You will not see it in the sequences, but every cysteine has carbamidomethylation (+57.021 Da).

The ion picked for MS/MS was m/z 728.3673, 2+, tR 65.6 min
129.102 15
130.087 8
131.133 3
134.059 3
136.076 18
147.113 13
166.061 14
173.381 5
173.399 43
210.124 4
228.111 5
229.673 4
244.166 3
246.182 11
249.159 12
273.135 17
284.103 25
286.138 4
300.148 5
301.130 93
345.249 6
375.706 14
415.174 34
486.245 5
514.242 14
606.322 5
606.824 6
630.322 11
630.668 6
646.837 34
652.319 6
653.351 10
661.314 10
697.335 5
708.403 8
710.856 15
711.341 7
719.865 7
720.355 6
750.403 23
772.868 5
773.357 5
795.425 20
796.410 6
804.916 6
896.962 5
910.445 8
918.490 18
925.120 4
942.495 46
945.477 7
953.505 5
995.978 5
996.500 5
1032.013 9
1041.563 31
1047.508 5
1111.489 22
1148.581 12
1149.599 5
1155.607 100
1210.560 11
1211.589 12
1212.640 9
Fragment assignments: {"129.10": "y_1-18", "130.09": "y_1-17", "136.08": "imm(Y)", "147.11": "y_1", "246.18": "y_2", "273.14": "a_2", "301.13": "b_2", "345.25": "y_3", "415.17": "b_3", "486.25": "a_4", "514.24": "b_4", "646.84": "y_11^2", "661.31": "b_5", "795.43": "y_7", "942.50": "y_8", "1041.56": "y_9", "1111.49": "b_9", "1155.61": "y_10", "1210.56": "b_10"}
Leading candidate: YHNVFSSFEVVK
Est. probability: 0.99
Modifications: none; Molecular formula: C69H98N16O19; Theoretical neutral mass: 1454.7194 Da; Mass error: +0.4 ppm; Intensity explained: 56%; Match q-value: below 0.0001; Taxon: Ferrimicrobium acidiphilum; Neutral mass: 1454.720 Da; Order not fixed by the main ion series: S6-E9

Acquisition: The origin of the sample is Ferrimicrobium acidiphilum DSM 19497. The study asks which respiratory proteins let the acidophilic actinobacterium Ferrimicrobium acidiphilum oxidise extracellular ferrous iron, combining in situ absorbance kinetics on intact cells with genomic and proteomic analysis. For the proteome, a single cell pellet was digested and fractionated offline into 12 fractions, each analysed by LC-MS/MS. Sample conditions: run type: fraction series; strain: DSM 19497; material: cells; fraction: basic reverse phase fraction 01. The proteins underwent trypsin digestion. Instrument: Orbitrap Fusion; fragmentation: HCD.